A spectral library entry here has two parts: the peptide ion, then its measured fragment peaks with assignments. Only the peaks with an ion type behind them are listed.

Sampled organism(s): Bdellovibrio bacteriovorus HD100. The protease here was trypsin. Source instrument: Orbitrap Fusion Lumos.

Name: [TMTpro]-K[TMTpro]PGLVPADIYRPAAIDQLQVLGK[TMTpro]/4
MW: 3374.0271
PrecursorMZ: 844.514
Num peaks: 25
305.2141 104 intact tag
369.2613 495 b1²⁺
446.2979 69 b3²⁺
451.3191 260 y1
502.8405 478 b4²⁺
508.3408 999 y2
552.3743 933 b5²⁺
621.4246 786 y3
693.9329 142 b8²⁺
720.4925 384 y4
737.5154 322 b1
762.7856 333 b16³⁺
805.4718 353 b17³⁺
885.8521 513 b19³⁺
918.8749 128 b20³⁺
995.0923 124 y15²⁺
1089.6930 127 y7
1103.7417 98 b5
1136.6506 414 y18²⁺
1143.6758 194 b16²⁺
1186.1885 78 y19²⁺
1207.7047 214 b17²⁺
1264.2466 193 b18²⁺
1319.7642 304 y22²⁺
1328.2740 159 b19²⁺
Match probability: 0.99

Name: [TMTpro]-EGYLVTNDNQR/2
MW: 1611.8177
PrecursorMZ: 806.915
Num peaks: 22
286.1503 63 y2-NH3
305.2138 65 intact tag
400.1945 106 y3-NH3
406.2627 72 a1
417.2202 999 y3
434.2576 272 b1
491.2769 80 b2
532.2477 59 y4
626.3501 95 a3
629.2643 55 y5-NH3
654.3414 236 b3
730.3101 50 y6-NH3
747.3350 128 y6
767.4264 297 b4
798.4083 136 parent-NH3²⁺
798.9048 162 parent-NH3²⁺ 13C
846.4039 81 y7
866.4960 187 b5
867.4950 189 b5 13C
959.4843 62 y8
1179.5756 147 y10
1196.6122 55 b8
Match probability: 0.99